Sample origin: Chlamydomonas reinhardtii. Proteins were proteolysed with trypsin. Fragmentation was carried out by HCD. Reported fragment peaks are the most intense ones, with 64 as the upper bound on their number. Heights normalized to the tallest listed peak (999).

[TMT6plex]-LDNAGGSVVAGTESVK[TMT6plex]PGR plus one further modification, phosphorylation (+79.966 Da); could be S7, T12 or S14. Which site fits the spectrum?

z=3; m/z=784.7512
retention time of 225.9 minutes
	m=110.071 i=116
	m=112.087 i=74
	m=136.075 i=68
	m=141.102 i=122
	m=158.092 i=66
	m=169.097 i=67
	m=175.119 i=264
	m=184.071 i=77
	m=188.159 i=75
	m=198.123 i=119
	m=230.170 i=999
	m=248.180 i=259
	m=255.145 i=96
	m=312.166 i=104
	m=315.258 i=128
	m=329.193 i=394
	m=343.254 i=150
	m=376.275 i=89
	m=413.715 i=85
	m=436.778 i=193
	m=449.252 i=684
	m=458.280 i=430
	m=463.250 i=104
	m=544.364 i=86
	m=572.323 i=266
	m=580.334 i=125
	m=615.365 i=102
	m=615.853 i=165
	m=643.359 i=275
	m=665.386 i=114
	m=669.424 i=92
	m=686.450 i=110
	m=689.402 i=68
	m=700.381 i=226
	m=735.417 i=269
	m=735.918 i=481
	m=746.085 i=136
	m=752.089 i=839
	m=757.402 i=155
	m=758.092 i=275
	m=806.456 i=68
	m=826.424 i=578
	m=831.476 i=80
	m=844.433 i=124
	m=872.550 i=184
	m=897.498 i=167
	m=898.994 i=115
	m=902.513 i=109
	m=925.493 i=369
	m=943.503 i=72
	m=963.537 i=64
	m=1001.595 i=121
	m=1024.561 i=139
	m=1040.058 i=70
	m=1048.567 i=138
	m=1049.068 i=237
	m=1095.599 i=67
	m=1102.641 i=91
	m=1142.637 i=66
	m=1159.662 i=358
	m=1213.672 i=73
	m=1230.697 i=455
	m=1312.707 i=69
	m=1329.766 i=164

The modification must be on S7, not on T12, to fit y10(2+) at 615.853, y9 at 1159.662 and y10 at 1230.697. The site that agrees with y6(2+) at 436.778, y9 at 1159.662 and y10 at 1230.697 is S7 and not S14. Assigned site S7: [TMT6plex]-LDNAGGS[Phospho]VVAGTESVK[TMT6plex]PGR.

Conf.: very high
Marked peaks:
immonium R-17	112.09
y1-17	158.09
y1	175.12
whole tag	230.17
y3-17	312.17
a1	315.26
y3	329.19
b1	343.25
y6(2+)	436.78
b2	458.28
internal SVK[TMT6plex]	544.36
b3	572.32
y9(2+)	580.33
a4	615.37
y10(2+)	615.85
b4	643.36
y11(2+)	665.39
y4-17	669.42
y4	686.45
b5	700.38
precursor-98(3+)	752.09
b6	757.40
y15-98(2+)	806.46
b7-98	826.42
y6	872.55
y17-98(2+)	898.99
b8-98	925.49
b16-98(2+)	963.54
y7	1001.60
b9-98	1024.56
b10-98	1095.60
y8	1102.64
y9-17	1142.64
y9	1159.66
y10-17	1213.67
y10	1230.70
y11	1329.77